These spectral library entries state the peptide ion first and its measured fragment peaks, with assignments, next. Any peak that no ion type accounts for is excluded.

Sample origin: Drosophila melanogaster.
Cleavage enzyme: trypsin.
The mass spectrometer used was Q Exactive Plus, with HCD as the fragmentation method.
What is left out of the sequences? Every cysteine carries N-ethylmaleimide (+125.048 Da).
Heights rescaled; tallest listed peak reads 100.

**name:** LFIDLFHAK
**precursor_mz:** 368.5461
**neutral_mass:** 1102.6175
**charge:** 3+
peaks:
84.081 -> I=2 Imm-K-NH3
86.097 -> I=100 Imm-L/I
110.072 -> I=7 Imm-H
120.081 -> I=52 Imm-F
129.103 -> I=1 y1-H2O
147.113 -> I=2 y1
201.123 -> I=6 y2-NH3
209.103 -> I=4 HA internal
218.150 -> I=3 y2
229.119 -> I=5 ID internal
233.165 -> I=42 a2
261.160 -> I=7 b2
285.135 -> I=3 FH internal
308.185 -> I=2 y5^2+
337.199 -> I=1 y3-H2O
355.209 -> I=9 y3
365.698 -> I=2 y6^2+
376.187 -> I=3 FID internal
398.219 -> I=2 LFH internal
422.240 -> I=4 y7^2+
485.250 -> I=2 y4-NH3
502.278 -> I=7 y4
513.246 -> I=5 DLFH internal
615.362 -> I=9 y5
712.375 -> I=2 y6-H2O
713.367 -> I=1 y6-NH3
730.389 -> I=28 y6
843.472 -> I=2 y7
$$$$
Match probability: 0.99

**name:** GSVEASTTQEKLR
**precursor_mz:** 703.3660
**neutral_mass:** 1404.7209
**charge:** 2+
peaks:
175.119 -> I=19 y1
226.119 -> I=50 b3-H2O
244.128 -> I=10 b3
373.171 -> I=14 b4
387.188 -> I=16 SVEA internal
416.213 -> I=13 a5
426.198 -> I=15 b5-H2O
444.209 -> I=100 b5
481.765 -> I=15 y8^2+
517.286 -> I=26 y9^2+
581.806 -> I=43 y10^2+
631.342 -> I=23 y11^2+
694.363 -> I=32 precursor-H2O^2+
774.447 -> I=39 y6
875.493 -> I=34 y7
962.527 -> I=69 y8
1033.563 -> I=45 y9
1162.603 -> I=21 y10
$$$$
Match probability: 0.99

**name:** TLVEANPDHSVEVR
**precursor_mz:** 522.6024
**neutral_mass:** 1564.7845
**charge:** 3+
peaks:
110.072 -> I=14 Imm-H
175.119 -> I=20 y1
186.087 -> I=6 AN internal
187.144 -> I=100 a2
197.129 -> I=5 b2-H2O
201.124 -> I=14 VE-CO internal
215.139 -> I=38 b2
229.118 -> I=17 VE internal
274.188 -> I=20 y2
300.156 -> I=5 VEA internal
363.698 -> I=7 y6^2+
414.198 -> I=4 VEAN internal
469.738 -> I=23 y8^2+
518.247 -> I=4 y9-NH3^2+
526.760 -> I=8 y9^2+
562.279 -> I=16 y10^2+
589.334 -> I=9 y5
617.795 -> I=11 y11-H2O^2+
626.800 -> I=20 y11^2+
667.823 -> I=5 y12-NH3^2+
676.335 -> I=35 y12^2+
726.389 -> I=9 y6
841.418 -> I=4 y7
938.469 -> I=25 y8
$$$$
Match probability: 0.99

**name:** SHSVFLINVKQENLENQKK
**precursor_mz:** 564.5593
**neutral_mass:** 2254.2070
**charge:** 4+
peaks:
159.113 -> I=35 SV-CO internal
169.097 -> I=10 SV-H2O internal
187.108 -> I=8 SV internal
197.104 -> I=15 a2
200.140 -> I=29 IN-CO internal
225.098 -> I=87 b2
228.135 -> I=20 IN internal
261.160 -> I=11 FL internal
275.208 -> I=12 y2
294.120 -> I=12 b3-H2O
312.130 -> I=14 b3
334.175 -> I=9 SVF internal
393.186 -> I=15 b4-H2O
411.200 -> I=26 b4
491.268 -> I=12 y12^3+
517.309 -> I=38 y4
530.271 -> I=9 a5
540.257 -> I=11 b5-H2O
542.801 -> I=9 y18^4+
556.792 -> I=8 y9-H2O^2+
558.267 -> I=73 b5
560.306 -> I=11 precursor-NH3^4+
560.554 -> I=15 precursor-NH3^4+ iso1
615.680 -> I=14 y15^3+
621.329 -> I=13 y10-NH3^2+
628.344 -> I=12 y5-H2O
629.841 -> I=46 y10^2+
643.357 -> I=12 a6
646.356 -> I=44 y5
653.341 -> I=27 b6-H2O
671.352 -> I=96 b6
679.376 -> I=24 y11^2+
691.875 -> I=12 b12^2+
727.884 -> I=30 y12-NH3^2+
736.396 -> I=100 y12^2+
748.897 -> I=20 b13^2+
759.436 -> I=12 y6
784.430 -> I=27 b7
792.938 -> I=46 y13^2+
849.480 -> I=14 y14^2+
923.014 -> I=39 y15^2+
1002.521 -> I=16 y8
1113.559 -> I=13 y9-NH3
1130.580 -> I=20 y9
$$$$
Match probability: 0.99